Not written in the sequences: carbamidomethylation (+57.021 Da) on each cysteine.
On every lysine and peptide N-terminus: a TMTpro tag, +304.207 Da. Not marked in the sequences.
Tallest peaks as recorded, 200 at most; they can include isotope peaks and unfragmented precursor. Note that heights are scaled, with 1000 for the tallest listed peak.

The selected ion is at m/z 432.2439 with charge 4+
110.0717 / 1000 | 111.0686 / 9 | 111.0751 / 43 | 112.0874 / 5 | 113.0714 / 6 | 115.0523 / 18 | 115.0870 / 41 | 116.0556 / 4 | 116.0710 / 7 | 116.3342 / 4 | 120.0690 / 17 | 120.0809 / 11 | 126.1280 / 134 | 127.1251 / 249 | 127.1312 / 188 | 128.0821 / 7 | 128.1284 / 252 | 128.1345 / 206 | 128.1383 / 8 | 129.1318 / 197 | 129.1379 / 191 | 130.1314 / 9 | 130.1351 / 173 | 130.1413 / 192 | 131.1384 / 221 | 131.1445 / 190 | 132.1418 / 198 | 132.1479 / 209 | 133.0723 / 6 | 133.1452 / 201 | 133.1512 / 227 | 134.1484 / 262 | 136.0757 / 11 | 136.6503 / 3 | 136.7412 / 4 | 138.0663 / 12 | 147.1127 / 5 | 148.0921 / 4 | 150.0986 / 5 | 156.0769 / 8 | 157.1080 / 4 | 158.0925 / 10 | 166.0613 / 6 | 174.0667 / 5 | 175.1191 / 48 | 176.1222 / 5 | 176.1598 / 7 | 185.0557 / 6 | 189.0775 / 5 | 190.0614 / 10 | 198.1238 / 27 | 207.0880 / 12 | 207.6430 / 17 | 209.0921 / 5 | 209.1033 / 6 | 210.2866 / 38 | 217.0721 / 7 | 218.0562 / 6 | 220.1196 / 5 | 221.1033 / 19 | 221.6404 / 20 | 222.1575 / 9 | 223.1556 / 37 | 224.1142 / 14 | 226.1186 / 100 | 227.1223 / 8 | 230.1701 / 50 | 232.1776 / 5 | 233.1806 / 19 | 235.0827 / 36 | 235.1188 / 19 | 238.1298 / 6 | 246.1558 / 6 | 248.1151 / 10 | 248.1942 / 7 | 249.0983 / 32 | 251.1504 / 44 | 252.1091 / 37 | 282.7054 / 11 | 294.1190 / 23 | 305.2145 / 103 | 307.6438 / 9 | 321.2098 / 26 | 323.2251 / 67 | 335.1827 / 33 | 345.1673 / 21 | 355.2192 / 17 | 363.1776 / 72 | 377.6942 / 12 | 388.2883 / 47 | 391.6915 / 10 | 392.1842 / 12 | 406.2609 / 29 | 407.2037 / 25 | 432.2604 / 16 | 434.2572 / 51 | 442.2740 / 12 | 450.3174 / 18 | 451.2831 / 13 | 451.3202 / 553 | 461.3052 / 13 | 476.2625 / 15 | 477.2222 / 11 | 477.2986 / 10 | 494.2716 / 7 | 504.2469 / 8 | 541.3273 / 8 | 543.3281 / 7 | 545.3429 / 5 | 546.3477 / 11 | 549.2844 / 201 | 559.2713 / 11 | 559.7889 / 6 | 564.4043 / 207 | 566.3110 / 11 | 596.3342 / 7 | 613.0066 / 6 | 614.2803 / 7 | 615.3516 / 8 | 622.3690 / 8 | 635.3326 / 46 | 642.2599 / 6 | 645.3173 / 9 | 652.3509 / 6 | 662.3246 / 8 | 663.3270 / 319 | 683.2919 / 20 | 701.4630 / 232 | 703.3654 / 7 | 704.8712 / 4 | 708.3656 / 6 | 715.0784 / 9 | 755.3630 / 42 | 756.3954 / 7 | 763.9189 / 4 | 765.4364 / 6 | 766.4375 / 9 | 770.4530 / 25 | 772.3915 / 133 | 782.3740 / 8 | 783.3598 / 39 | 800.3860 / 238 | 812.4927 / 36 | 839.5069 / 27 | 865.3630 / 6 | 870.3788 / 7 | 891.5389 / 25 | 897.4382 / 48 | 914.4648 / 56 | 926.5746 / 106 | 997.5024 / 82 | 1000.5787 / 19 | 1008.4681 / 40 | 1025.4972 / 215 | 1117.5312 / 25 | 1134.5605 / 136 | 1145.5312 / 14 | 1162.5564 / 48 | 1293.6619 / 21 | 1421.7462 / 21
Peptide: EDNHPQHLK
Assignment confidence: 0.99
Other contenders: -
PTMs: only the fixed ones; Elemental formula: C63[13C]14H122N18[15N]4O22; Precursor error: +0.6 ppm; Cleavages seen: 8 of 8; Order not fixed by the main ion series: none
Matched peaks: 110.07 immonium H, 451.32 y1, 663.33 b3, 134.15 tag reporter, 128.13 tag reporter, 127.13 tag reporter, 800.39 b4, 701.46 y3, 133.15 tag reporter, 131.14 tag reporter, 1025.50 b6, 132.15 tag reporter, 564.40 y2, 128.13 tag reporter, 549.28 b2, 133.15 tag reporter, 132.14 tag reporter, 129.13 tag reporter, 130.14 tag reporter, 129.14 tag reporter, 131.14 tag reporter, 127.13 tag reporter, 130.14 tag reporter, 1134.56 a7, 126.13 tag reporter, 772.39 a4, 926.57 y5, 305.21 cleaved tag, 226.12 int PQ, 997.50 a6, 363.18 int HPQ, 434.26 b1, 897.44 b5, 1162.56 b7, 635.33 a3, 251.15 int HL, 111.08 immonium H+i, 1008.47 b6-NH3, 783.36 b4-NH3, 223.16 int HL-CO, 252.11 int NH, 812.49 y4-NH3, 406.26 a1, 198.12 int PQ-CO, 235.12 int HP, 355.22 y6^3, 476.26 int PQHL, 224.11 int NH-CO, 1145.53 b7-NH3, 392.18 b4-NH3^2, 282.71 y2^2, 477.22 int NHPQ, 391.69 b4-H2O^2, 645.32 b3-H2O, 130.13 tag reporter, 128.14 tag reporter, 227.12 int PQ+i, 782.37 b4-H2O, 504.25 b6-H2O^2

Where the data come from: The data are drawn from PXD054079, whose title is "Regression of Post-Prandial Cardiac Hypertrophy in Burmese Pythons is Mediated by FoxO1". The sample was sourced from Python bivittatus. Enzyme used for proteolysis: trypsin. Analysis was carried out on Q Exactive HF-X. Where isotope peaks gave a fragment's charge, it was converted to its singly charged m/z.